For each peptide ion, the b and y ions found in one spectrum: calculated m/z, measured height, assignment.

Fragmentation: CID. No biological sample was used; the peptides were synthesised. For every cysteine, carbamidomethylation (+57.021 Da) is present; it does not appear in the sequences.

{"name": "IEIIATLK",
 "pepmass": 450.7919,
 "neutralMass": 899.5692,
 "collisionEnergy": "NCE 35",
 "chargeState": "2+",
 "peaks": [[147.113, 0.4, "y1"], [243.134, 43.7, "b2"], [260.197, 0.6, "y2"], [273.186, 0.1, "y5++"], [329.729, 0.9, "y6++"], [356.218, 8.0, "b3"], [361.245, 2.4, "y3"], [394.250, 0.1, "y7++"], [432.282, 7.1, "y4"], [469.302, 1.4, "b4"], [540.339, 0.8, "b5"], [545.366, 19.5, "y5"], [641.387, 0.6, "b6"], [658.450, 100.0, "y6"], [754.471, 0.4, "b7"], [787.492, 9.7, "y7"]]}

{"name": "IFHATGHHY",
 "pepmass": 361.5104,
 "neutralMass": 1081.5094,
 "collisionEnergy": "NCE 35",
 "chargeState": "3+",
 "peaks": [[182.081, 7.5, "y1"], [228.603, 1.8, "y3++"], [235.132, 2.3, "b4++"], [257.114, 2.9, "y4++"], [261.160, 12.1, "b2"], [307.638, 4.8, "y5++"], [314.166, 1.3, "b6++"], [319.140, 6.6, "y2"], [343.156, 15.5, "y6++"], [382.696, 2.9, "b7++"], [398.219, 6.5, "b3"], [411.686, 71.0, "y7++"], [451.225, 21.5, "b8++"], [456.199, 1.9, "y3"], [469.256, 2.0, "b4"], [485.220, 100.0, "y8++"], [513.220, 4.8, "y4"], [614.268, 2.8, "y5"], [627.325, 0.2, "b6"], [685.305, 4.5, "y6"], [764.384, 1.0, "b7"], [822.364, 0.1, "y7"]]}

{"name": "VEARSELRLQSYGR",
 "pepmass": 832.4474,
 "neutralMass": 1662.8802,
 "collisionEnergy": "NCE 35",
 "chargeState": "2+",
 "peaks": [[232.140, 0.1, "y2"], [300.155, 0.8, "b3"], [395.204, 0.9, "y3"], [440.243, 0.4, "y7++"], [456.257, 3.9, "b4"], [471.262, 1.2, "b8++"], [482.236, 2.2, "y4"], [496.785, 1.0, "y8++"], [527.804, 0.5, "b9++"], [543.289, 2.2, "b5"], [561.307, 1.4, "y9++"], [604.823, 2.3, "y10++"], [610.294, 2.0, "y5"], [635.349, 0.8, "b11++"], [672.331, 13.3, "b6"], [682.873, 1.7, "y11++"], [718.392, 100.0, "y12++"], [723.378, 6.5, "y6"], [745.392, 24.4, "b13++"], [782.913, 1.2, "y13++"], [785.415, 3.2, "b7"], [879.480, 0.4, "y7"], [941.516, 1.7, "b8"], [992.564, 8.4, "y8"], [1054.600, 0.5, "b9"], [1121.606, 1.4, "y9"], [1182.659, 1.3, "b10"], [1208.638, 4.0, "y10"], [1269.691, 0.3, "b11"], [1364.739, 0.1, "y11"], [1432.754, 0.4, "b12"], [1489.776, 4.7, "b13"]]}

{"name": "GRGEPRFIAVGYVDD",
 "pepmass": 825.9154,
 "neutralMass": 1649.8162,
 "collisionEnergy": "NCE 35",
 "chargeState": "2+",
 "peaks": [[249.072, 0.6, "y2"], [271.151, 0.9, "b3"], [348.140, 0.9, "y3"], [400.194, 18.3, "b4"], [457.254, 1.3, "b8++"], [492.772, 3.0, "b9++"], [497.247, 1.8, "b5"], [511.203, 0.6, "y4"], [542.307, 3.3, "b10++"], [568.225, 1.3, "y5"], [570.817, 4.0, "b11++"], [626.322, 0.9, "y11++"], [652.349, 10.2, "b12++"], [653.348, 3.7, "b6"], [667.293, 3.2, "y6"], [701.883, 10.5, "b13++"], [719.354, 1.5, "y13++"], [738.330, 2.5, "y7"], [759.397, 100.0, "b14++"], [797.405, 14.6, "y14++"], [800.416, 1.5, "b7"], [851.415, 0.5, "y8"], [913.500, 2.5, "b8"], [984.537, 1.5, "b9"], [998.483, 1.3, "y9"], [1083.606, 0.9, "b10"], [1140.627, 0.9, "b11"], [1154.584, 1.2, "y10"], [1251.637, 28.0, "y11"], [1303.691, 0.3, "b12"], [1380.679, 0.6, "y12"], [1402.759, 0.5, "b13"], [1437.701, 4.3, "y13"], [1517.786, 0.1, "b14"]]}

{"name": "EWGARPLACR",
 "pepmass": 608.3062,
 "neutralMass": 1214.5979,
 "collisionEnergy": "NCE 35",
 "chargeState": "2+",
 "peaks": [[175.119, 1.9, "y1"], [308.665, 1.1, "y5++"], [316.129, 1.4, "b2"], [335.150, 2.2, "y2"], [349.174, 1.1, "b6++"], [373.151, 1.3, "b3"], [386.716, 2.2, "y6++"], [405.716, 0.4, "b7++"], [406.187, 4.0, "y3"], [422.235, 2.4, "y7++"], [441.235, 0.8, "b8++"], [444.188, 1.6, "b4"], [450.745, 4.3, "y8++"], [519.271, 2.3, "y4"], [521.250, 2.8, "b9++"], [543.785, 100.0, "y9++"], [600.289, 91.7, "b5"], [616.324, 33.3, "y5"], [697.342, 0.9, "b6"], [772.425, 1.1, "y6"], [810.426, 2.2, "b7"], [843.462, 1.0, "y7"], [881.463, 3.0, "b8"], [900.483, 0.4, "y8"], [1041.493, 7.5, "b9"], [1086.562, 0.3, "y9"]]}

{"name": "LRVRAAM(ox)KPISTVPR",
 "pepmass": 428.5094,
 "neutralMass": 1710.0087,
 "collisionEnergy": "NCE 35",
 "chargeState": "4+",
 "peaks": [[136.589, 0.3, "y2++"], [175.119, 7.7, "y1"], [185.134, 0.9, "b3++"], [186.124, 0.8, "y3++"], [223.150, 1.9, "b6+++"], [236.648, 1.2, "y4++"], [263.185, 2.7, "b4++"], [270.192, 2.2, "b2"], [272.162, 36.3, "b7+++"], [272.172, 36.3, "y2"], [280.164, 2.0, "y5++"], [314.860, 2.0, "b8+++"], [334.222, 1.7, "b6++"], [336.706, 9.2, "y6++"], [347.211, 20.1, "b9+++"], [348.867, 3.2, "y9+++"], [371.240, 21.3, "y3"], [372.546, 3.0, "y10+++"], [384.906, 88.0, "b10+++"], [385.232, 88.0, "y7++"], [396.225, 3.1, "y11+++"], [413.917, 16.3, "b11+++"], [448.259, 2.4, "y12+++"], [449.279, 1.5, "y8++"], [471.787, 44.8, "b8++"], [472.288, 60.0, "y4"], [480.622, 7.8, "b13+++"], [481.282, 6.4, "y13+++"], [512.973, 1.7, "b14+++"], [520.313, 6.4, "b9++"], [525.362, 1.6, "b4"], [533.315, 1.3, "y14+++"], [558.316, 2.8, "y10++"], [559.320, 100.0, "y5"], [576.855, 21.3, "b10++"], [596.399, 0.6, "b5"], [620.371, 3.5, "b11++"], [667.436, 0.5, "b6"], [670.895, 3.9, "b12++"], [672.404, 7.2, "y6"], [720.429, 1.2, "b13++"], [721.419, 0.5, "y13++"], [769.457, 3.0, "y7"], [814.472, 0.3, "b7"], [942.567, 0.1, "b8"]]}

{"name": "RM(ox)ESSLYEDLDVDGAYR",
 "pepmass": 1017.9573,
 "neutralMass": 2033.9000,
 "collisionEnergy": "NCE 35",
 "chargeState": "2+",
 "peaks": [[304.144, 0.3, "b2"], [338.182, 0.7, "y2"], [409.219, 1.7, "y3"], [433.186, 4.1, "b3"], [454.727, 0.5, "y8++"], [466.241, 100.0, "y4"], [506.724, 0.6, "b8++"], [512.241, 0.4, "y9++"], [520.218, 1.5, "b4"], [564.237, 2.7, "b9++"], [581.268, 4.6, "y5"], [607.250, 0.4, "b5"], [620.779, 1.6, "b10++"], [658.294, 0.6, "y11++"], [678.293, 1.2, "b11++"], [680.336, 77.6, "y6"], [720.334, 3.6, "b6"], [727.827, 0.4, "b12++"], [758.352, 4.3, "y13++"], [785.341, 1.3, "b13++"], [795.363, 3.1, "y7"], [849.370, 4.3, "b15++"], [866.389, 1.3, "y15++"], [883.398, 3.9, "b7"], [908.447, 73.4, "y8"], [939.907, 3.6, "y16++"], [1023.474, 8.1, "y9"], [1127.467, 45.6, "b9"], [1152.517, 1.9, "y10"], [1240.551, 1.8, "b10"], [1315.580, 3.3, "y11"], [1355.578, 36.9, "b11"], [1428.664, 1.7, "y12"], [1454.647, 3.7, "b12"], [1515.696, 2.7, "y13"], [1569.674, 54.9, "b13"], [1602.728, 6.4, "y14"], [1626.695, 1.7, "b14"], [1697.732, 1.8, "b15"], [1731.771, 1.6, "y15"], [1860.796, 4.6, "b16"], [1878.806, 4.7, "y16"]]}

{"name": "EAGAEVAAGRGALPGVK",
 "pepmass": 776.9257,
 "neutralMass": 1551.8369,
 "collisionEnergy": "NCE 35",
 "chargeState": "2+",
 "peaks": [[246.181, 1.2, "y2"], [258.108, 1.0, "b3"], [303.203, 1.8, "y3"], [329.146, 1.0, "b4"], [399.253, 0.1, "y8++"], [400.255, 48.8, "y4"], [427.764, 0.2, "y9++"], [456.730, 0.1, "b10++"], [458.188, 2.7, "b5"], [463.283, 0.3, "y10++"], [485.241, 0.4, "b11++"], [498.801, 3.1, "y11++"], [513.340, 5.7, "y5"], [520.760, 1.3, "b12++"], [548.335, 8.2, "y12++"], [557.257, 2.2, "b6"], [577.302, 1.6, "b13++"], [584.377, 1.7, "y6"], [612.857, 3.4, "y13++"], [628.294, 1.7, "b7"], [641.398, 5.4, "y7"], [648.375, 2.9, "y14++"], [654.339, 3.3, "b15++"], [676.886, 10.5, "y15++"], [699.331, 2.0, "b8"], [703.873, 5.5, "b16++"], [712.404, 11.7, "y16++"], [756.352, 0.8, "b9"], [797.499, 3.1, "y8"], [854.521, 13.0, "y9"], [912.453, 6.0, "b10"], [925.558, 14.2, "y10"], [969.475, 1.3, "b11"], [996.595, 21.0, "y11"], [1040.512, 13.9, "b12"], [1095.663, 10.4, "y12"], [1153.596, 100.0, "b13"], [1224.706, 4.6, "y13"], [1250.649, 0.5, "b14"], [1295.743, 0.5, "y14"], [1307.670, 4.3, "b15"], [1352.765, 1.0, "y15"], [1406.739, 12.7, "b16"], [1423.802, 0.4, "y16"]]}

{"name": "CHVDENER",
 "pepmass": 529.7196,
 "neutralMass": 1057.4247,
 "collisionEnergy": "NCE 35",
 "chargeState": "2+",
 "peaks": [[175.119, 5.7, "y1"], [274.127, 0.2, "y4++"], [298.097, 59.8, "b2"], [304.162, 3.3, "y2"], [321.121, 0.1, "b5++"], [378.142, 0.7, "b6++"], [381.175, 1.5, "y6++"], [397.165, 34.4, "b3"], [418.204, 10.7, "y3"], [449.704, 30.4, "y7++"], [512.192, 69.5, "b4"], [547.247, 24.6, "y4"], [641.235, 4.9, "b5"], [662.274, 80.5, "y5"], [755.278, 1.2, "b6"], [761.342, 100.0, "y6"], [884.320, 6.3, "b7"], [898.401, 1.7, "y7"]]}

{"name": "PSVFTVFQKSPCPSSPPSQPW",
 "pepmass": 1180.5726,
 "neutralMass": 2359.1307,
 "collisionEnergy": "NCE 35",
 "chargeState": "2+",
 "peaks": [[430.208, 1.1, "y3"], [431.229, 1.7, "b4"], [517.241, 0.5, "y4"], [532.277, 1.8, "b5"], [561.303, 0.4, "b10++"], [614.293, 5.0, "y5"], [631.345, 7.4, "b6"], [711.346, 100.0, "y6"], [727.840, 1.2, "y13++"], [738.371, 1.1, "b13++"], [778.413, 5.6, "b7"], [781.887, 1.3, "b14++"], [791.870, 1.0, "y14++"], [798.378, 14.4, "y7"], [825.403, 1.7, "b15++"], [865.404, 2.8, "y15++"], [885.410, 3.3, "y8"], [906.472, 16.4, "b8"], [914.938, 2.0, "y16++"], [922.456, 1.2, "b17++"], [965.462, 4.4, "y17++"], [965.972, 4.4, "b18++"], [982.463, 45.6, "y9"], [1030.001, 52.0, "b19++"], [1034.567, 40.5, "b9"], [1038.996, 2.7, "y18++"], [1121.599, 46.9, "b10"], [1132.046, 3.1, "y20++"], [1142.494, 5.6, "y10"], [1218.652, 3.0, "b11"], [1239.546, 53.5, "y11"], [1326.578, 51.5, "y12"], [1378.682, 42.7, "b12"], [1454.673, 27.1, "y13"], [1475.735, 1.4, "b13"], [1562.767, 18.2, "b14"], [1582.732, 10.8, "y14"], [1649.799, 89.2, "b15"], [1729.800, 21.1, "y15"], [1746.852, 3.6, "b16"], [1828.869, 3.6, "y16"], [1843.905, 0.4, "b17"], [1929.916, 2.7, "y17"], [1930.937, 5.6, "b18"]]}

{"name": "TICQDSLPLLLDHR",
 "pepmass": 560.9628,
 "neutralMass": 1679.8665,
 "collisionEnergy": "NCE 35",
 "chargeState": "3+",
 "peaks": [[156.593, 0.1, "y2++"], [175.119, 0.1, "y1"], [215.139, 3.5, "b2"], [270.648, 0.1, "y4++"], [312.178, 1.1, "y2"], [327.190, 0.2, "y5++"], [375.170, 0.8, "b3"], [383.732, 0.1, "y6++"], [427.205, 0.6, "y3"], [432.259, 2.5, "y7++"], [503.228, 0.2, "b4"], [532.317, 1.3, "y9++"], [540.289, 1.5, "y4"], [589.830, 3.0, "y10++"], [618.255, 0.2, "b5"], [653.859, 4.8, "y11++"], [705.287, 0.2, "b6"], [733.875, 100.0, "y12++"], [753.885, 0.1, "b13++"], [766.457, 0.2, "y6"], [790.417, 0.6, "y13++"], [818.371, 0.5, "b7"], [863.510, 1.6, "y7"], [915.424, 0.1, "b8"], [976.594, 0.1, "y8"], [1028.508, 0.3, "b9"], [1063.626, 0.2, "y9"], [1141.592, 0.1, "b10"], [1178.653, 0.1, "y10"], [1369.703, 0.1, "b12"]]}